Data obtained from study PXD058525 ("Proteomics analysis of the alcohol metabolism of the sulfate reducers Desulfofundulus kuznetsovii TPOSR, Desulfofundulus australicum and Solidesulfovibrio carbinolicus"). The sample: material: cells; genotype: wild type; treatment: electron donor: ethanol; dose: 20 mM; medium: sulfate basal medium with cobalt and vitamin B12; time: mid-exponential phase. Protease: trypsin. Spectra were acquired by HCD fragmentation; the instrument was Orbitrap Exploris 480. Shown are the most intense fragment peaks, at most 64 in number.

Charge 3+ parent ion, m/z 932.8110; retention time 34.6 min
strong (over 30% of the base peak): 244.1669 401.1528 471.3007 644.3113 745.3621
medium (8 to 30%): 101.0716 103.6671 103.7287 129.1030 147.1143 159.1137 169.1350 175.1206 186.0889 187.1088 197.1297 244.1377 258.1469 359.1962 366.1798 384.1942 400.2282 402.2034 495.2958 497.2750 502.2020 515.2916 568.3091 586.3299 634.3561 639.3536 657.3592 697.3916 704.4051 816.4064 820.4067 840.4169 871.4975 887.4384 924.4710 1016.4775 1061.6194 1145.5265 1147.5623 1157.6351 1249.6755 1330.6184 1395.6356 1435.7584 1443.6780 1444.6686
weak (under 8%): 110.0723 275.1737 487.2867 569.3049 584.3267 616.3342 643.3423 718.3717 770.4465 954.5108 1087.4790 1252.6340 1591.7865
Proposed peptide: SVASGIAALTTGQPVLGQEEAATPGMDPK, very high
Monoisotopic mass: 2795.4011 Da
Intensity explained: 68%
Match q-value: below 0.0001
Protein match: Transcriptional regulator (C3Y92_04725, A0A4P6HHI4)
Position in protein: 32-60
Observed mass: 2795.411 Da
Order taken from the database: S1-V2, S4-G5, T11-Q13, P14-V15, G17-Q18, P24-M26
Fragment matches:
644.3113 → y6
244.1669 → y2
745.3621 → y7
401.1528 → int PGMD
1330.6184 → y13
1016.4775 → y10
816.4064 → y8
887.4384 → y9
129.1030 → y1-18
1145.5265 → y11
639.3536 → b8-18
820.4067 → y16^2
871.4975 → b10
568.3091 → b7-18
258.1469 → b3
169.1350 → int PV-28
187.1088 → b2
657.3592 → b8
384.1942 → b5-18
586.3299 → b7
495.2958 → int PVLGQ
1157.6351 → b13
186.0889 → int GQ
197.1297 → int PV
147.1143 → y1
497.2750 → b6-18
101.0716 → Imm-Q
1443.6780 → y14
402.2034 → b5
515.2916 → b6
159.1137 → a2
359.1962 → y3
770.4465 → b9
954.5108 → b11-18